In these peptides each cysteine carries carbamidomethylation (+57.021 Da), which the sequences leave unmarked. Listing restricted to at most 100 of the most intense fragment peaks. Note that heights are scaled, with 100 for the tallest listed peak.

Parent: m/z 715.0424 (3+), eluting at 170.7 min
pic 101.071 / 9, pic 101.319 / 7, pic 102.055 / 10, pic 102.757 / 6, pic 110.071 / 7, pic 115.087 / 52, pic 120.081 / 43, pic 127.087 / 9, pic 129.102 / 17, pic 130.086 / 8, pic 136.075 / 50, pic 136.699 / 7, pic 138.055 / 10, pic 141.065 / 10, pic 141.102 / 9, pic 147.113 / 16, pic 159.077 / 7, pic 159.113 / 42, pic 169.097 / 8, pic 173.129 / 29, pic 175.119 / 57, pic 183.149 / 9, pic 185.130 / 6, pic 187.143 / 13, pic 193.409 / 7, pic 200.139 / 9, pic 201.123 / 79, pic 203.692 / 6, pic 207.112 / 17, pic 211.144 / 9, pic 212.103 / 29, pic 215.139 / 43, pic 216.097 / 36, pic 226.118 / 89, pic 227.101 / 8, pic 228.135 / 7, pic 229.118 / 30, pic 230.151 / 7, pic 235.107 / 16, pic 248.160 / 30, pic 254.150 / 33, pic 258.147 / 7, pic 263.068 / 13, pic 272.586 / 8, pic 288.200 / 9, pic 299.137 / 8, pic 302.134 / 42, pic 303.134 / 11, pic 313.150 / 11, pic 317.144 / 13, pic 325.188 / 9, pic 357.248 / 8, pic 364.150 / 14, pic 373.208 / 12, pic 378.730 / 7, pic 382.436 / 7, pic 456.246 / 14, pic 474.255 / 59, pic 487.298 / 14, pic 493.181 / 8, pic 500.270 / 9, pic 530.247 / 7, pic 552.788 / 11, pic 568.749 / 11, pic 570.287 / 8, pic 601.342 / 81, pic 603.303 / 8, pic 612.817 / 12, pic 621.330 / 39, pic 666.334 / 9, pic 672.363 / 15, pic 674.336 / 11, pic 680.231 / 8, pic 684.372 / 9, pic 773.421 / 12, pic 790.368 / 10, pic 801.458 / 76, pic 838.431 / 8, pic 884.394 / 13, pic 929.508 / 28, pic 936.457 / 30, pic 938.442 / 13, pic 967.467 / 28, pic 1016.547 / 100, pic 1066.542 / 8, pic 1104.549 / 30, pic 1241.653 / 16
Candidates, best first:
#1 GTITTNISNPQSQSINAQIR: almost certain
Mods: none
Error: +1.1 ppm
Matched intensity: 35%
Cleavages seen: 11 of 19
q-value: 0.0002
Source protein: Isopropylmalate dehydrogenase-like domain-containing protein (TRIADDRAFT_63943, B3RY01)
Neutral mass: 2142.105 Da
Labelled peaks:
m/z 175.119: y1
m/z 288.200: y2
m/z 487.298: y4
m/z 601.342: y5
m/z 801.458: y7
m/z 929.508: y8
m/z 1016.547: y9
m/z 1241.653: y11
m/z 621.330: y11++
m/z 159.077: b2
m/z 373.208: b4
m/z 474.255: b5
m/z 500.270: y9-NH3++
m/z 612.817: y11-NH3++
m/z 141.065: b2-H2O
m/z 254.150: b3-H2O
m/z 456.246: b5-H2O
m/z 570.287: b6-H2O
m/z 313.150: internal PQS
m/z 317.144: internal TTN
m/z 101.071: immonium Q

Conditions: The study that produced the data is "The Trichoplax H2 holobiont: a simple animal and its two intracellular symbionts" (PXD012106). organism=Trichoplax sp. H2. Conditions of this sample: material: whole animals. Enzymatic digestion was performed using trypsin. Spectra were acquired by HCD fragmentation; the instrument was Q Exactive.